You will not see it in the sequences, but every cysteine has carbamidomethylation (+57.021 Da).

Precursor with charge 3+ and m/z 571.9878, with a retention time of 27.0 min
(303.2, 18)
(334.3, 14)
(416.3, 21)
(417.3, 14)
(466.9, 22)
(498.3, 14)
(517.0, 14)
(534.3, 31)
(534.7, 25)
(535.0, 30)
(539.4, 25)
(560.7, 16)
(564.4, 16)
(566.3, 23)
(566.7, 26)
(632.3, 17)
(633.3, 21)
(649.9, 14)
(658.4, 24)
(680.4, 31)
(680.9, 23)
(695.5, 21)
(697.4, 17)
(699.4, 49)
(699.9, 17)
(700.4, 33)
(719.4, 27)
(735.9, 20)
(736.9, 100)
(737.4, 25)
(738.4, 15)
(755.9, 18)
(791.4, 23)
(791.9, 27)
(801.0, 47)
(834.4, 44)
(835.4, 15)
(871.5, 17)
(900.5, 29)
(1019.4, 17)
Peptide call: IKLKVIGQDSSEIHF [99%]
Modified residues: none
Chemical formula: C78H128N20O23
Theoretical neutral mass: 1712.9461 Da
Precursor error: -2.7 ppm
Share of listed intensity explained: 46%
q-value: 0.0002
Protein match: Small ubiquitin-related modifier 1 (SUMO1, P63165)
Measured neutral mass: 1712.942 Da
Order not fixed by the main ion series: K4-I6, G7-Q8, S11-E12, H14-F15
Explained peaks:
- 303.2: y2
- 416.3: y3
- 632.3: y5
- 719.4: y6
- 834.4: y7
- 1019.4: y9
- 680.4: y12++
- 736.9: y13++
- 801.0: y14++
- 534.3: y14+++
- 695.5: b6
- 498.3: b9++
- 649.9: b12++
- 564.4: b5-H2O
- 566.3: precursor-H2O+++
- 835.4: y7 M+1

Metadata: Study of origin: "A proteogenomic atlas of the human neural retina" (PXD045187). Sample from Homo sapiens. Protein cleavage by chymotrypsin. Acquisition instrument: timsTOF Pro 2. Fragment masses are of low resolution, good to about 0.5 m/z.